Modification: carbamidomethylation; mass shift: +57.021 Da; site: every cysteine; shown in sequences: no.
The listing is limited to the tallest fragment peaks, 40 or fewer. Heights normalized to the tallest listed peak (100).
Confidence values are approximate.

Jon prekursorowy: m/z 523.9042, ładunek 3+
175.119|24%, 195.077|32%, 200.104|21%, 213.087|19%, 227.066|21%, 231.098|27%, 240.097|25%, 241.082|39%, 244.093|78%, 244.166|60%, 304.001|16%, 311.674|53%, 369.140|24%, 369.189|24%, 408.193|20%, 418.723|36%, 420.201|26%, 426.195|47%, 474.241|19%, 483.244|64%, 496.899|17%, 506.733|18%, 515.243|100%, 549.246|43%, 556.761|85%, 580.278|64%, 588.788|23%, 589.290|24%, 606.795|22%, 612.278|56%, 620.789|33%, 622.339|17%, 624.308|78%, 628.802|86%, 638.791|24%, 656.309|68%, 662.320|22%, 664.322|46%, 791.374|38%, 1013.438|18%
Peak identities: y1 = 175.119, a2 = 231.098, b2-H2O = 241.082, y4++ = 311.674, y5++ = 369.189, y6++ = 418.723, y7-H2O++ = 474.241, y7++ = 483.244, y8++ = 556.761, y9-CH4SO++ = 588.788, y9-CH4SO++ iso1 = 589.290, y9-NH3++ = 612.278, y9++ = 620.789, y4 = 622.339, y10-CH4SO++ = 624.308, y10++ = 656.309
Suggested sequence: EEAQM[Oxidation]EVDQYRR
Certainty: high
Formula: C63H100N20O25S
Error: +1.2 ppm
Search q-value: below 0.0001
Protein match: V-type proton ATPase subunit G 2 (ATP6V1G2, Q0VCV6)
Residues: 38-49
Order not shown by the fragments: Q9-R11

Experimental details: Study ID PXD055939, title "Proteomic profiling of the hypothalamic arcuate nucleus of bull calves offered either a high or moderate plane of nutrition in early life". Sampled organism(s): Bos taurus. Sample details: material: hypothalamic arcuate nucleus. Protein cleavage by trypsin. Tandem mass spectra were obtained on Q Exactive HF by means of HCD fragmentation.